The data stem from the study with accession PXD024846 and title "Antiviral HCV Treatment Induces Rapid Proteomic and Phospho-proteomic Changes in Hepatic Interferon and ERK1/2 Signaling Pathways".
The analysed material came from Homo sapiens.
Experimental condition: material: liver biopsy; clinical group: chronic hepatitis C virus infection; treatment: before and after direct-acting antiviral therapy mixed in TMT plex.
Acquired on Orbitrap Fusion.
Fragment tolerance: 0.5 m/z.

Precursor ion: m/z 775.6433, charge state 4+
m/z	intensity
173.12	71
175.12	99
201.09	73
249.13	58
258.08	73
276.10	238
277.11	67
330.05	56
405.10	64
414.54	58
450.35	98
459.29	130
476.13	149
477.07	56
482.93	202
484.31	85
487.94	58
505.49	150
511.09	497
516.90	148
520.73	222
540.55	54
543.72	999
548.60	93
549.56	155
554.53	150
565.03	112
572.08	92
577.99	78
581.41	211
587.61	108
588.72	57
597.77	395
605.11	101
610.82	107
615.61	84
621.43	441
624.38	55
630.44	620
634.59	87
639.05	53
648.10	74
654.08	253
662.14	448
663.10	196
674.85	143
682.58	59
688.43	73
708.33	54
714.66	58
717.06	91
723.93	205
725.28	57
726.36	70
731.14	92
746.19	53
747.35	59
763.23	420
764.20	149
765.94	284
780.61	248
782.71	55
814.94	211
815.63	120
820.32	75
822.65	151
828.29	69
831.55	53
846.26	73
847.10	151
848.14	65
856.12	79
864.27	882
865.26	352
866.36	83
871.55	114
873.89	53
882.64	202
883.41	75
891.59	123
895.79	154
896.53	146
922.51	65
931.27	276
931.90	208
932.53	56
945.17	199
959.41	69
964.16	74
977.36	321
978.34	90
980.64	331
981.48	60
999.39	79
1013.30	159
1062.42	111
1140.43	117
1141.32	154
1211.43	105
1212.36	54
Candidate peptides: {"(tmt)-K(tmt)GS(ph)RAS(ph)LGALSLEAYLTTGEAETR": "near certain, 99%"}
Elemental formula: C121[13C]8H219N33[15N]2O48P2
Intensity explained: 47%
Backbone bonds with an ion: 15 of 23
Taxon: Homo sapiens
Stretches of unproven order: K1-R4, A5-L7, L10-E13
Peak identities:
- y1+, 175.12
- y2-H2O+, 258.08
- y2+, 276.10
- y3+, 405.10
- y4+, 476.13
- y4+ M+1, 477.07
- b4++, 484.31
- b13-H3PO4+++, 597.77
- y5+, 605.11
- b7-H3PO4++, 610.82
- b14-H3PO4+++, 621.43
- b13+++, 630.44
- y6+, 662.14
- y6+ M+1, 663.10
- b9-H3PO4++, 674.85
- b8++, 688.43
- b9++, 723.93
- y7+, 763.23
- y7+ M+1, 764.20
- b12-H3PO4++, 831.55
- y8-H2O+, 846.26
- y8+, 864.27
- y8+ M+1, 865.26
- b12-H2O++, 871.55
- y17++, 891.59
- b14-H3PO4++, 931.90
- b13++, 945.17
- y9-H2O+, 959.41
- y9+, 977.36
- y9+ M+1, 978.34
- b14++, 980.64
- b15++, 1062.42
- y10+, 1140.43
- y11+, 1211.43
- y11+ M+1, 1212.36